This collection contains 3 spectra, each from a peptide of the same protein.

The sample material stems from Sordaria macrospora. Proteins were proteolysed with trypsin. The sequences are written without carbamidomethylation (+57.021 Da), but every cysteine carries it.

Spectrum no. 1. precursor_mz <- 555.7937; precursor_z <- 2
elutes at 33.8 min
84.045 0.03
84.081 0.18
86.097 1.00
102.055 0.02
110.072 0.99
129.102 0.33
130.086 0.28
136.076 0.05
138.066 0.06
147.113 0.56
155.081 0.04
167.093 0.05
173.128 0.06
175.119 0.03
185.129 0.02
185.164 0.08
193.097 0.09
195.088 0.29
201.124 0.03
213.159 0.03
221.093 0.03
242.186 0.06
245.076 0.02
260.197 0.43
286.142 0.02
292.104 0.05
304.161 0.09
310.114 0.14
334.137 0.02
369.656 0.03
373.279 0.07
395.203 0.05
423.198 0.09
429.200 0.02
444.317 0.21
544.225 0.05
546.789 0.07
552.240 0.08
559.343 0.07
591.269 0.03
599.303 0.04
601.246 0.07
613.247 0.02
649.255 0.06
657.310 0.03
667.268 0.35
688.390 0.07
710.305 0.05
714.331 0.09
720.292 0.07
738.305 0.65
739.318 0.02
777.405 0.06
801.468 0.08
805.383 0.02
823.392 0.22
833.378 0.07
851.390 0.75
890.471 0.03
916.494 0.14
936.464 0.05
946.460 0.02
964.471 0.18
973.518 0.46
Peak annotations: immonium E-H2O at 84.045, immonium K-NH3 at 84.081, immonium L/I at 86.097, immonium E at 102.055, immonium H at 110.072, y1-H2O at 129.102, y1-NH3 at 130.086, y1 at 147.113, a2 at 167.093, internal AL at 185.129, b2 at 195.088, y2-H2O at 242.186, internal ED at 245.076, y2 at 260.197, b3-H2O at 292.104, b3 at 310.114, b6 2+ at 334.137, b7 2+ at 369.656, y3 at 373.279, a4 at 395.203, b4 at 423.198, internal IEDA at 429.200, y4 at 444.317, precursor-H2O 2+ at 546.789, b5 at 552.240, y5 at 559.343, b6-H2O at 649.255, b6 at 667.268, y6 at 688.390, a7 at 710.305, b7-H2O at 720.292, b7 at 738.305, y7 at 801.468, a8 at 823.392, b8-H2O at 833.378, b8 at 851.390, y8 at 916.494, b9-H2O at 946.460, b9 at 964.471, y9 at 973.518
Call: HGDIEDALLK
Confidence in the match: confident

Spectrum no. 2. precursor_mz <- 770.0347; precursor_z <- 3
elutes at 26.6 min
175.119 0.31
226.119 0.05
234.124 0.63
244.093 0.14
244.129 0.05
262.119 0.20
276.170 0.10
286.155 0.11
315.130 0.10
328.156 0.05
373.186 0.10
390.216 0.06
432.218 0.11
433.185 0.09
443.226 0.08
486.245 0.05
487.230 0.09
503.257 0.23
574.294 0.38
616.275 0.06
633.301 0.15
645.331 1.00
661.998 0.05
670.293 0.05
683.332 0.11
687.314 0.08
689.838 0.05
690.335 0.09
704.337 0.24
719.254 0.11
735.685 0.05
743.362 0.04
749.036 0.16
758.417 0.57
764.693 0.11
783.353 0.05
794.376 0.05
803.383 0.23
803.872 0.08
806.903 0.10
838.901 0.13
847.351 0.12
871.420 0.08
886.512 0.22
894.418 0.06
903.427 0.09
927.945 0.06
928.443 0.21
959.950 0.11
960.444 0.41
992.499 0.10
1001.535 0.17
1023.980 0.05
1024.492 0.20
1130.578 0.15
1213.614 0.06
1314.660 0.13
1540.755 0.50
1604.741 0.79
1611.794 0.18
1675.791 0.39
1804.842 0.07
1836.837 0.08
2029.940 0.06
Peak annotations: y1 at 175.119, a2 at 234.124, internal NE at 244.093, internal DK at 244.129, b2 at 262.119, internal FK at 276.170, internal NEA at 315.130, b3-NH3 at 373.186, b3 at 390.216, y4 at 432.218, internal KNEA at 443.226, b4-H2O at 486.245, b4-NH3 at 487.230, y5 at 503.257, y6 at 574.294, b5-NH3 at 616.275, b5 at 633.301, y7 at 645.331, b6-NH3 at 687.314, y13 2+ at 689.838, b6 at 704.337, internal PETM[+15.9949]ED at 719.254, y8 at 758.417, y15-NH3 2+ at 794.376, y9 at 886.512, b16-H2O 2+ at 894.418, b16 2+ at 903.427, y18-CH4SO 2+ at 927.945, y18 2+ at 959.950, y10 at 1001.535, y19 2+ at 1023.980, y11 at 1130.578, y12-CH4SO at 1213.614, y13-CH4SO at 1314.660, y15-CH4SO at 1540.755, y15 at 1604.741, y16-CH4SO at 1611.794, y16 at 1675.791, y17 at 1804.842, y19-NH3 at 2029.940
Call: NFKNEAPETM[+15.9949]EDKIAAAAADR
Confidence in the match: confident

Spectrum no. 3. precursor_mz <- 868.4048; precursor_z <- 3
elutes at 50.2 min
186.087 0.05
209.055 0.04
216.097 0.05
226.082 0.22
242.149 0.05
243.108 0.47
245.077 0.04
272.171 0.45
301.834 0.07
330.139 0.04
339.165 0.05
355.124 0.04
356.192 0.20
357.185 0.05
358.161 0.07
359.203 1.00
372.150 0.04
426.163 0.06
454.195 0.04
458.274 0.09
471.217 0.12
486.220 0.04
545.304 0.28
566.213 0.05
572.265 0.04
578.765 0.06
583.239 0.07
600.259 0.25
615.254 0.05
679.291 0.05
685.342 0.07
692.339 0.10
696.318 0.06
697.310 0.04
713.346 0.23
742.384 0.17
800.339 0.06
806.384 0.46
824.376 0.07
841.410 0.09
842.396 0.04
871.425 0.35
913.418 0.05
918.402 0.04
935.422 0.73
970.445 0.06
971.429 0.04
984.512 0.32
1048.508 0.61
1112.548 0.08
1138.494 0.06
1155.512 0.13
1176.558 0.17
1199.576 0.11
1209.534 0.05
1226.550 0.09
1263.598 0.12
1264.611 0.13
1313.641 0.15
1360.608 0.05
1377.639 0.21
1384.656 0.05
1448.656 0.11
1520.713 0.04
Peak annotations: internal NA at 186.087, internal SQ at 216.097, b2-NH3 at 226.082, internal QL at 242.149, b2 at 243.108, internal DE at 245.077, y2 at 272.171, internal NSQ at 330.139, b3-NH3 at 339.165, b3 at 356.192, internal LDE at 358.161, y3 at 359.203, internal QEN at 372.150, b4-NH3 at 454.195, y4 at 458.274, b4 at 471.217, internal QLDE at 486.220, y5 at 545.304, a5 at 572.265, b5-NH3 at 583.239, b5 at 600.259, y6 at 692.339, b6-NH3 at 696.318, b6 at 713.346, y7-CH4SO at 742.384, y7 at 806.384, b7-NH3 at 824.376, b7 at 841.410, y8-CH4SO at 871.425, y8-NH3 at 918.402, y8 at 935.422, b8 at 970.445, y9-CH4SO at 984.512, y9 at 1048.508, b10-NH3 at 1138.494, b10 at 1155.512, y10 at 1176.558, b11-NH3 at 1209.534, b11 at 1226.550, y11 at 1263.598, y11 isotope at 1264.611, y12-CH4SO at 1313.641, y12-NH3 at 1360.608, y12 at 1377.639
Call: NQLDEIQENAANSQLENM[+15.9949]SVSPR
Confidence in the match: confident

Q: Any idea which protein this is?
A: Uncharacterized protein (SMACR_02856, A0A8S8ZPR3).

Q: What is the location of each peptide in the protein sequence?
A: HGDIEDALLK (44-53), NQLDEIQENAANSQLENMSVSPR (333-355), NFKNEAPETMEDKIAAAAADR (586-606).

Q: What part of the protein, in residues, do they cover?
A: Of 794 residues, they cover 54 (7%).